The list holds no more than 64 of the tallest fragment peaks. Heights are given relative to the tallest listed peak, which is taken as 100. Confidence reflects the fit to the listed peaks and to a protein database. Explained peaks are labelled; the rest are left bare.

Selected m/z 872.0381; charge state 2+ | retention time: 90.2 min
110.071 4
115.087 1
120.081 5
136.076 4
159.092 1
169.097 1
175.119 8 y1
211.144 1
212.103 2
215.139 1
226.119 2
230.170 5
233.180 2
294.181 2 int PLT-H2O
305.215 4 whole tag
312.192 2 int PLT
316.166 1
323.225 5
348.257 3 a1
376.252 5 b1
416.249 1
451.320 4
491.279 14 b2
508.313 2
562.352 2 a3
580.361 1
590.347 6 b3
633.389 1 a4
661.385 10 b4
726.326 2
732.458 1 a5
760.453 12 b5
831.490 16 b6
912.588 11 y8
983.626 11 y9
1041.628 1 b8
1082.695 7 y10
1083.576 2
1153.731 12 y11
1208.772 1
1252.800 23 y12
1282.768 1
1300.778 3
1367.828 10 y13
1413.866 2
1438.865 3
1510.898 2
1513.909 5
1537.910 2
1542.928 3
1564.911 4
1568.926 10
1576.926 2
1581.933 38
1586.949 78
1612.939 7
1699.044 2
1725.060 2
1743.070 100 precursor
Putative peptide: (+304.21)-ADVAVAPLTITLVR (0.99)
PTMs: a TMTpro tag on the N-terminus; Elemental formula: C73[13C]7H140N18[15N]2O22; Theoretical neutral mass: 1742.0627 Da; Error: -0.6 ppm; Share of listed intensity explained: 55%; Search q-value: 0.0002; From protein: Glutamate receptor 1 (Gria1, P19490); Position in protein: 486-499

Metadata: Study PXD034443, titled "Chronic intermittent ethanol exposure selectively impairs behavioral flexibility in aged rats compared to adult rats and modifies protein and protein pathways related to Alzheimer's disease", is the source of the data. Organism of origin: Rattus norvegicus. Conditions of this sample: material: hippocampus; time: young adult (8 weeks old at start); tmt mix: ethanol gavage and water gavage rats; fraction: 13. Proteins were cut into peptides with trypsin. The mass spectrometer was Q Exactive HF.